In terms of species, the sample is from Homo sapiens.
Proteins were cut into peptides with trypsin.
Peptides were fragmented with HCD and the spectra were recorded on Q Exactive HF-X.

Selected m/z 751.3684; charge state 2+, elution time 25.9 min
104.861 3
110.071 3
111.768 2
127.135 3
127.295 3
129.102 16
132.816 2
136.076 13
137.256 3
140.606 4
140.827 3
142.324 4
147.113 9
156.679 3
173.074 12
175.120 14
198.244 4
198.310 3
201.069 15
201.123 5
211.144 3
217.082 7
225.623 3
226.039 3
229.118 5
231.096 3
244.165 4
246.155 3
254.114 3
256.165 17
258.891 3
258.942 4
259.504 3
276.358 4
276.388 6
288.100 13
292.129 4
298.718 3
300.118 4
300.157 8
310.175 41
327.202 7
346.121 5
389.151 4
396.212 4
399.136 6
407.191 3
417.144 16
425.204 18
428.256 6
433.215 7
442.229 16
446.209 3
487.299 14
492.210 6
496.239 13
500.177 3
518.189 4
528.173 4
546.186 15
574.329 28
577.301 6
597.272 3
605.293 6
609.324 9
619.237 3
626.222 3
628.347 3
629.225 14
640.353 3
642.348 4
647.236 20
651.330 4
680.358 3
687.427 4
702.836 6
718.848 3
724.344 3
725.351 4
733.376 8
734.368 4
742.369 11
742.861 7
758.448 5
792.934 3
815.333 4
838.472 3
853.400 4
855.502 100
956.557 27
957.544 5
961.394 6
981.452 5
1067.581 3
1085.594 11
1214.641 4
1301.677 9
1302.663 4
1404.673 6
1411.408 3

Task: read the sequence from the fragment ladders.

The neutral mass of the precursor (m/z 751.3684, 2+) is 1500.722 Da.

We read the y series from the C-terminus, starting from water plus a proton (19.018):
y1 175.120: +156.102 = R
y 487.299: +312.179 = a gap, not read here
y 574.329: +87.030 = S
y 687.427: +113.098 = L/I
y 758.448: +71.021 = A
y 855.502: +97.054 = P
y 956.557: +101.055 = T
y 1085.594: +129.037 = E
y 1214.641: +129.047 = E
y 1301.677: +87.036 = S
y 1404.673: +102.996 = C
Interval from the last y ion to the full peptide (MH+): 97.06 = P

b-ion ladder, read starting at the N-terminus, from a single proton (1.007):
b2 201.069: +200.062 = possibly A + E, or C + P
b3 288.100: +87.031 = S
b4 417.144: +129.044 = E
b5 546.186: +129.042 = E
b6 647.236: +101.050 = T
b8 815.333: +168.097 = possibly A + P

Putting the steps together: PCSEETPALS{312.179}R. This is not a full sequence. L stands for leucine or isoleucine, which have the same mass.

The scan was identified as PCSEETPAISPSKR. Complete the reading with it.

312.179: PSK, 312.180 by calculation
Its calculated mass is 1500.724 Da, and the precursor gives 1500.722.

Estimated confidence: almost certain
What each peak is:
175.120	y1 +R
487.299	y4 +PSK
574.329	y5 +S
687.427	y6 +I
758.448	y7 +A
855.502	y8 +P
428.256	y8++
956.557	y9 +T
1085.594	y10 +E
1214.641	y11 +E
1301.677	y12 +S
651.330	y12++
1404.673	y13 +C
702.836	y13++
201.069	b2 +PC
288.100	b3 +S
417.144	b4 +E
546.186	b5 +E
647.236	b6 +T
815.333	b8 +PA
838.472	y8-NH3
1067.581	y10-H2O
399.136	b4-H2O
528.173	b5-H2O
629.225	b6-H2O
173.074	a2
389.151	a4
518.189	a5
619.237	a6
742.369	precursor-H2O++
742.861	precursor-NH3++
201.123	int. IS
217.082	int. SE
231.096	int. ET